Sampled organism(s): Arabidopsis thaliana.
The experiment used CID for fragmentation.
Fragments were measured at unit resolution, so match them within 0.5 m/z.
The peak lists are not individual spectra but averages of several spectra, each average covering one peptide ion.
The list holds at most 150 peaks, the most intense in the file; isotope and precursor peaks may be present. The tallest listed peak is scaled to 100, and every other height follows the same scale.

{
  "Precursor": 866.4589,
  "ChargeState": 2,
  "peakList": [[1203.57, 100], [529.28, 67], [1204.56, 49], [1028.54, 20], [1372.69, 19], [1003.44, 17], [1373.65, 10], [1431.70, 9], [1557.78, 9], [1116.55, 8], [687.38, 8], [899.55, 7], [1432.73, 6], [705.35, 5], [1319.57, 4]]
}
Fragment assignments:
- y9, 1003.44
- y10 +I, 1116.55
- y11 +S, 1203.57
- y13 +LD, 1431.70
- b3 +[+144.1021]-RLD, 529.28
- b7, 899.55
- b8 +E, 1028.54
- b11 +NTE, 1372.69
- b13 +AN, 1557.78
- y6-17, 687.38
- y11 iso1, 1204.56
- b11 iso1, 1373.65
- y13 iso1, 1432.73
Shortlist:
1. [+144.1021]-RLDSIGLENTEANR - confident, 99%
Formula: C68[13C]3H122N23[15N]O26 | Calculated monoisotopic mass: 1730.9033 Da | Explained intensity: 97% | Bond coverage: 8 of 13 | From protein: Fructose-bisphosphate aldolase 2, chloroplastic (FBA2, Q944G9) | Protein's organism: Arabidopsis thaliana | Order taken from the database: L2-D3, G6-L7, N9-E11, A12-N13